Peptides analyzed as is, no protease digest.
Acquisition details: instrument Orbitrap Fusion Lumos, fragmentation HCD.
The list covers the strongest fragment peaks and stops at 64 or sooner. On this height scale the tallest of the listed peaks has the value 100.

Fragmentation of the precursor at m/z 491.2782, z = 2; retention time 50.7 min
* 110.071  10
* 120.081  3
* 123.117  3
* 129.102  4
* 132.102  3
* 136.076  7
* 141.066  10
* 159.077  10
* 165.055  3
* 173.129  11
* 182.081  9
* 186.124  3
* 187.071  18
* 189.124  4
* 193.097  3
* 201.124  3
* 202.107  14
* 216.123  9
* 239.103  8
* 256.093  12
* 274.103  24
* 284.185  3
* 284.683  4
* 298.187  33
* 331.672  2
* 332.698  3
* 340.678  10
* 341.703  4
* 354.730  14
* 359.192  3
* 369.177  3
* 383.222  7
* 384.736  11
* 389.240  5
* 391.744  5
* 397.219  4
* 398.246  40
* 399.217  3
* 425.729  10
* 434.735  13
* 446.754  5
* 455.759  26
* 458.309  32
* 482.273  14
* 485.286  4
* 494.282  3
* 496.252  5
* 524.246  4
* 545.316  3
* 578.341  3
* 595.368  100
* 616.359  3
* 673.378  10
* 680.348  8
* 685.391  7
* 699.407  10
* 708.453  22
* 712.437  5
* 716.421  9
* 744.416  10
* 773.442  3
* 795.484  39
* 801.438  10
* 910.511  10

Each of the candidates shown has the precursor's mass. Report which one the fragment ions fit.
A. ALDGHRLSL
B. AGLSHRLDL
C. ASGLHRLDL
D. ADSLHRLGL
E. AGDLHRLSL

D fits best. The counts of b and y ions that match are 6 for A, 4 for B, 5 for C, 18 for D and 4 for E.

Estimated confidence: 99%
Ion assignments: 110.071 is Imm-H | 132.102 is y(1)+ | 159.077 is a(2)+ | 173.129 is internal SL-CO | 187.071 is b(2)+ | 189.124 is y(2)+ | 201.124 is internal SL | 256.093 is b(3)-H2O+ | 274.103 is b(3)+ | 298.187 is y(5)++ | 331.672 is b(6)-H2O++ | 340.678 is b(6)++ | 354.730 is y(6)++ | 369.177 is b(4)-H2O+ | 389.240 is y(7)-H2O++ | 397.219 is b(7)++ | 398.246 is y(7)++ | 425.729 is b(8)++ | 446.754 is y(8)-H2O++ | 455.759 is y(8)++ | 458.309 is y(4)+ | 482.273 is p-H2O++ | 494.282 is internal SLHR | 496.252 is a(5)+ | 524.246 is b(5)+ | 578.341 is y(5)-NH3+ | 595.368 is y(5)+ | 680.348 is b(6)+ | 708.453 is y(6)+ | 795.484 is y(7)+ | 910.511 is y(8)+